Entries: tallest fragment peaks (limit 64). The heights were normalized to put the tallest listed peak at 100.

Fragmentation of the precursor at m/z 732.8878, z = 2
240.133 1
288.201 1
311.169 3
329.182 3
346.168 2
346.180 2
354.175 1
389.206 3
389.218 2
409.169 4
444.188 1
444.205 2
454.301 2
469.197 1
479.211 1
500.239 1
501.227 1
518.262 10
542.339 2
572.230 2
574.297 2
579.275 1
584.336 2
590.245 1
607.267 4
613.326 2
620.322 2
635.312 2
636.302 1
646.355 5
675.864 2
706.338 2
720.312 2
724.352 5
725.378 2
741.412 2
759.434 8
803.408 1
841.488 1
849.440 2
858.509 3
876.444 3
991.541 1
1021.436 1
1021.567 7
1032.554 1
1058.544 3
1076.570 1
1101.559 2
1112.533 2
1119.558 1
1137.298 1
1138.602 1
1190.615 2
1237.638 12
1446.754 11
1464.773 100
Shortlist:
1) NLTDYVIKENQK (prob. 99%)
Chemical formula: C64H105N17O22
Calculated mass: 1463.7620 Da
Error: -0.7 ppm
Explained intensity: 72%
Cleavages seen: 10 of 11
Source protein: DUF3078 domain-containing protein (SAMN05444388_103245, A0A1M5KWT1)
Position in protein: 90-101
Protein's organism: Flavobacterium johnsoniae
Measured neutral mass: 1463.761 Da
Order not shown by the fragments: Q11-K12
Assignments: y3 at 389.218, y4 at 518.262, y5 at 646.355, y6 at 759.434, y7 at 858.509, y8 at 1021.567, y10 at 1237.638, y11^2+ at 675.864, b3 at 329.182, b4 at 444.205, b5 at 607.267, b6 at 706.338, b9 at 1076.570, b10 at 1190.615, y4-H2O at 500.239, y4-NH3 at 501.227, y6-H2O at 741.412, y7-NH3 at 841.488, y9-NH3 at 1119.558, b3-H2O at 311.169, b5-NH3 at 590.245, b9-H2O at 1058.544, a5 at 579.275, parent at 1464.773, int(TDYV) at 479.211

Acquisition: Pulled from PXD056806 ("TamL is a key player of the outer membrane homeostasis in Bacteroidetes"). The material is from Flavobacterium johnsoniae. The sample: medium: CYE medium. The protease used was trypsin. Measurements were performed with timsTOF Pro as the instrument.